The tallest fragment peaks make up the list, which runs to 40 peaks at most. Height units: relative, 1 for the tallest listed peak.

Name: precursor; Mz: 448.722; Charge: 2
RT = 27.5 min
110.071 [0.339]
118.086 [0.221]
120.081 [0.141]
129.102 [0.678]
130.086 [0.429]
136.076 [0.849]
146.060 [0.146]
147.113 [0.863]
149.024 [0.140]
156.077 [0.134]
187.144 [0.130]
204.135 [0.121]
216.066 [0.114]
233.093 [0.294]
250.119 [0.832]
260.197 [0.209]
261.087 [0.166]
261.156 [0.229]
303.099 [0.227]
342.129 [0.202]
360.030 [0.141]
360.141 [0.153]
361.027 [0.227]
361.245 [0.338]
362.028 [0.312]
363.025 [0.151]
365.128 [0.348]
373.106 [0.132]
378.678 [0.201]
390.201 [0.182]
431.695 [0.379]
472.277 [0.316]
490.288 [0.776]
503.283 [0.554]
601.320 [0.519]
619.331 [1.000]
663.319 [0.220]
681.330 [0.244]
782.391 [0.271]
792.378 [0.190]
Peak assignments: {"y1": 147.113, "y2": 260.197, "y3": 361.245, "y4": 490.288, "y5": 619.331, "y6": 782.391, "y1-H2O": 129.102, "y1-NH3": 130.086, "y4-H2O": 472.277, "y5-H2O": 601.320, "b2-NH3": 261.087, "a2": 250.119, "internal EET-H2O": 342.129, "internal EET": 360.141, "immonium Y": 136.076}
Top candidate: NYEETIK
Assignment confidence: confident, 99%
PTMs: none
Formula: C39H61N9O15
Bond coverage: 6 of 6
Observed mass: 895.429 Da

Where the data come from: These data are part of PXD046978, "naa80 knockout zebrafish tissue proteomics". Taxon: Danio rerio. Experimental condition: material: gut; genotype: wild type. Digest: trypsin. Spectra were acquired by HCD fragmentation; the instrument was Orbitrap Exploris 480.